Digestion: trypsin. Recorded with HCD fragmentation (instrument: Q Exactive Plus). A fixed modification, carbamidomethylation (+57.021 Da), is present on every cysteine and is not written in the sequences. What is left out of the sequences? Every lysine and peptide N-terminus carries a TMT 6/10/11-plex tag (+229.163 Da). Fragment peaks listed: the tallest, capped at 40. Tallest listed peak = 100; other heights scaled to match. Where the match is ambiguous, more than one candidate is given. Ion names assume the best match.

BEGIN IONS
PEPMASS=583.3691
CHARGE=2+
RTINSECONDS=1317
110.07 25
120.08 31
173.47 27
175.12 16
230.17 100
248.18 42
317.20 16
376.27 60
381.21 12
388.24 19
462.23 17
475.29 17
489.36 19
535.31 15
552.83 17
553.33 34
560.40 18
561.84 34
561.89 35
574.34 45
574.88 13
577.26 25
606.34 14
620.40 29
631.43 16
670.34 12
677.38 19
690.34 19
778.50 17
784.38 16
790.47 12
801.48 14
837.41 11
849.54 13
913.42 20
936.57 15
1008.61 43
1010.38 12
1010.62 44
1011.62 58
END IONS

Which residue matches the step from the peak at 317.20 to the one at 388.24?
Difference 71.04, in line with alanine (A) (residue mass 71.04).

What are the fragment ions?
120.08 F immonium
230.17 whole tag
317.20 b1
376.27 y1
388.24 b2
489.36 y2
535.31 b3
560.40 y3
606.34 b4
631.43 y4
677.38 b5
778.50 y5
790.47 b6
849.54 y6

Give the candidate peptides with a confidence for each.
* SAFAALK, 0.99